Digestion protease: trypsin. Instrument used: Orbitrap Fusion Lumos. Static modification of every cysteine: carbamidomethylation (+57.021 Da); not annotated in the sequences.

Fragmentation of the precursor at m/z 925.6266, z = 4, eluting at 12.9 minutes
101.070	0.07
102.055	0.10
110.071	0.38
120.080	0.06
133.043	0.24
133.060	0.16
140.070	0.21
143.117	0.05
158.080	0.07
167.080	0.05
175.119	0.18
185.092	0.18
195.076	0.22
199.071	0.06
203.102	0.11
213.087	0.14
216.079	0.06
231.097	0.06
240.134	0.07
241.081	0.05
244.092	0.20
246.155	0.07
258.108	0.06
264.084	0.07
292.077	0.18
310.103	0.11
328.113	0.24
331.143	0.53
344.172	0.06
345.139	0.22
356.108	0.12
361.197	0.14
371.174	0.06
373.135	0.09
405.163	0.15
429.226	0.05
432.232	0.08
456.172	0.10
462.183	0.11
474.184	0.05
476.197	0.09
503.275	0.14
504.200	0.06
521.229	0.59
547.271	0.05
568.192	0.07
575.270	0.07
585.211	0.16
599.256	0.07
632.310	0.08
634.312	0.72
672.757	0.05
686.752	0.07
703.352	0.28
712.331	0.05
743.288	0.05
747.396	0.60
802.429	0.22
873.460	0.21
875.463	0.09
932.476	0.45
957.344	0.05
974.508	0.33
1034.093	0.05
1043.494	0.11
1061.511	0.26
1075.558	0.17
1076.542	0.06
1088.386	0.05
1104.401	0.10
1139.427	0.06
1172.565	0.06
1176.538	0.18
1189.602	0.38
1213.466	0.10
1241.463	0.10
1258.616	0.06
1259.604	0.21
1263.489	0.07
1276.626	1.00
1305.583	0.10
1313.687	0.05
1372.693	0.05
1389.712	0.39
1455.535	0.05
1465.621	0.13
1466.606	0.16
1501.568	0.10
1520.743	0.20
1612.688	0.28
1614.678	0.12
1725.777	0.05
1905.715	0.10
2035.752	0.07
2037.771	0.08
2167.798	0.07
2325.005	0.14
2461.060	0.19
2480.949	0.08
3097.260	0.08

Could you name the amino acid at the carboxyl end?
R = arginine.

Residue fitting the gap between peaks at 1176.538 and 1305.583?
Gap 129.045: glutamate (E), residue mass 129.043.

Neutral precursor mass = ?
It comes to 3698.477 Da, via (m/z − 1.00728) × 4.

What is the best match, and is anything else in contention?
ETDQEMSCEEHGEQFHLFCEDEGQLICWR
How sure: 99%

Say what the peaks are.
immonium Q	101.070
a1	102.055
immonium H	110.071
immonium F	120.080
immonium C(cam)	133.043
y1	175.119
a2	203.102
b2-H2O	213.087
b2	231.097
b3-H2O	328.113
y2-NH3	344.172
internal-TDQ	345.139
y2	361.197
internal-DQE	373.135
b4-H2O	456.172
b4	474.184
y3-NH3	504.200
y3	521.229
b5-H2O	585.211
y4	634.312
y5	747.396
y6	875.463
y7	932.476
y8-H2O	1043.494
y8	1061.511
y9	1176.538
y10	1305.583
y11	1465.621
y12	1612.688
y13	1725.777
y19	2461.060
y24	3097.260